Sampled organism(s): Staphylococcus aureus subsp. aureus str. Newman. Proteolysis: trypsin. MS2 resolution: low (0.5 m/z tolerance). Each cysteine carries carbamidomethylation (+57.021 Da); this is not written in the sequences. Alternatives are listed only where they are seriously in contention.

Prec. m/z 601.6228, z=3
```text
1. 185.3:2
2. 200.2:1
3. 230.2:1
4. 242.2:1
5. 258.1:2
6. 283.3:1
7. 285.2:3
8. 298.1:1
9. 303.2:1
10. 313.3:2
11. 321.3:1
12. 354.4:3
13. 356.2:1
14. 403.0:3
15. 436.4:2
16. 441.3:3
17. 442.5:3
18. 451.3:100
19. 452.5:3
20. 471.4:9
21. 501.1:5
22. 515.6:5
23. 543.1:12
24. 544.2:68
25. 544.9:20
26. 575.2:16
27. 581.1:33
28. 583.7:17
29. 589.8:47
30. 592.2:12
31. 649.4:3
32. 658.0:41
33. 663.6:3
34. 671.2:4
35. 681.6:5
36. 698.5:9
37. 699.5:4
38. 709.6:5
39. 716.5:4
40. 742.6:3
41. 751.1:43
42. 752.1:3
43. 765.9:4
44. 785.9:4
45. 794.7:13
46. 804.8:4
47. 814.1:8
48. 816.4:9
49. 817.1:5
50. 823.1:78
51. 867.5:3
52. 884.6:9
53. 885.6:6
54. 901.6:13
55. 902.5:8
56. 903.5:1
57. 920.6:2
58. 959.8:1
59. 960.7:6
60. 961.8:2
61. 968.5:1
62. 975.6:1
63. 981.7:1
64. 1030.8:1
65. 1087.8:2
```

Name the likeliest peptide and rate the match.
GTGSWNLGEPPHEGTQK[Label:13C(6)15N(2)] (prob. 99%)

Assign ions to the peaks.
y4 = 441.3, y6++ = 354.4, y8 = 901.6, y8++ = 451.3, y9++ = 515.6, y10++ = 544.2, y12++ = 658.0, y13++ = 751.1, y13+++ = 501.1, y14++ = 794.7, y15++ = 823.1, b7 = 716.5, y15-H2O+++ = 543.1, b4-H2O = 285.2, b5-H2O = 471.4, b7-H2O = 698.5, a6 = 575.2, y11-H2O++ or y11-NH3++ = 592.2, b7-H2O M+1 = 699.5

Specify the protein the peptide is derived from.
Low molecular weight protein-tyrosine-phosphatase PtpA (ptpA, A0A0H3K9F2), residues 40 to 56.

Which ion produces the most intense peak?
What appears at m/z 451.3 is y8++, namely the last 8 residues (PPHEGTQK), charge 2+.

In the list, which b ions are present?
b7.

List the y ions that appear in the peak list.
y4, y6, y8, y9, y10, y12, y13, y14 and y15.